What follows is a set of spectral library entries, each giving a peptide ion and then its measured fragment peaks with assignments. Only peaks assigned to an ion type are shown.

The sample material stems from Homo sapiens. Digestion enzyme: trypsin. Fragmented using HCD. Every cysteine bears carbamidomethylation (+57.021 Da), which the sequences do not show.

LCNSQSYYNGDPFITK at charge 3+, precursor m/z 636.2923
> 120.0806, 85 <Imm-F>
> 129.1017, 76 <y1-18>
> 130.0862, 36 <y1-17>
> 133.0422, 24 <Imm-C(cam)>
> 136.0753, 999 <Imm-Y>
> 147.1121, 116 <y1>
> 245.1274, 84 <internal-PF>
> 248.1589, 79 <y2>
> 274.1217, 37 <b2>
> 278.1132, 33 <internal-YN>
> 361.2426, 36 <y3>
> 388.1630, 26 <b3>
> 417.1760, 27 <internal-GDPF>
> 603.2529, 25 <b5>
> 605.3655, 348 <y5>
> 630.6211, 26 <p-17^3+>
> 672.2703, 45 <b6-18>
> 690.2815, 39 <b6>
> 777.4056, 119 <y7>
> 836.3212, 36 <b7-17>
> 891.4590, 174 <y8>
> 1054.5121, 104 <y9>
Assignment confidence: 99%